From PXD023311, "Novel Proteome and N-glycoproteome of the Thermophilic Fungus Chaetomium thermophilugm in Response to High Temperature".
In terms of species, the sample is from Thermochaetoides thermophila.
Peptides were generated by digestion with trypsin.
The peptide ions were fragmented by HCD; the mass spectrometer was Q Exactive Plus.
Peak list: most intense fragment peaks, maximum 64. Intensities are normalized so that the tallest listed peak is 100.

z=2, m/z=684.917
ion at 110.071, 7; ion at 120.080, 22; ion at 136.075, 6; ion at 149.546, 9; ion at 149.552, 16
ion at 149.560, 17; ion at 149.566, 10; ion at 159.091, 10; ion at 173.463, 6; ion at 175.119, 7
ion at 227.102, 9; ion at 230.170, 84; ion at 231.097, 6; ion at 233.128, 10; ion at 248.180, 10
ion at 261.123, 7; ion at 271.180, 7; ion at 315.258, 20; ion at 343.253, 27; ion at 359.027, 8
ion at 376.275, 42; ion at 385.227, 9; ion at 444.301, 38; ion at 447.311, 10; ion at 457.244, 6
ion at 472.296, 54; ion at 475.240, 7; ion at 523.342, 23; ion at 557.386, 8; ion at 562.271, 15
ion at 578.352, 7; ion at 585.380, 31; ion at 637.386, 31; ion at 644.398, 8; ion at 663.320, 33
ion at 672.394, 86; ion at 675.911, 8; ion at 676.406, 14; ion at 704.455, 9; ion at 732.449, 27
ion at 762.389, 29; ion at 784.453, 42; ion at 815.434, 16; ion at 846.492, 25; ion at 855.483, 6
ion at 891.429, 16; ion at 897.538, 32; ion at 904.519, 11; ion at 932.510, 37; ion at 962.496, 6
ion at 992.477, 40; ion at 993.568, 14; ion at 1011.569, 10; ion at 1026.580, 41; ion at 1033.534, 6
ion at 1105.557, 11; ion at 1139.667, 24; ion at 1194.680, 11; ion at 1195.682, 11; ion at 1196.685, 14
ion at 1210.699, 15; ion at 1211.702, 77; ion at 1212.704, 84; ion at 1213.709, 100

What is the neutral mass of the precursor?
In daltons, 1367.819, from (m/z − 1.00728) × 2.

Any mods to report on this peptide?
Yes. Modification list: a TMT 6/10/11-plex tag on the N-terminus and a TMT 6/10/11-plex tag on K7.

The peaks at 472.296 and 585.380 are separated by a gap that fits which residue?
Spacing 113.084 -> leucine or isoleucine (L/I), residue mass 113.084.

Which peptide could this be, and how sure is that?
(tmt)-LELFNFK(tmt)
Certainty: almost certain, 99%

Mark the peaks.
immonium F (120.080); cleaved tag (230.170); a1 (315.258); b1 (343.253); y1 (376.275); a2 (444.301); b2 (472.296); y2 (523.342); a3 (557.386); b3 (585.380); y3 (637.386); parent-H2O(2+) (675.911); parent-NH3(2+) (676.406); a4 (704.455); b4 (732.449); y4 (784.453); b5 (846.492); y5 (897.538); y6 (1026.580)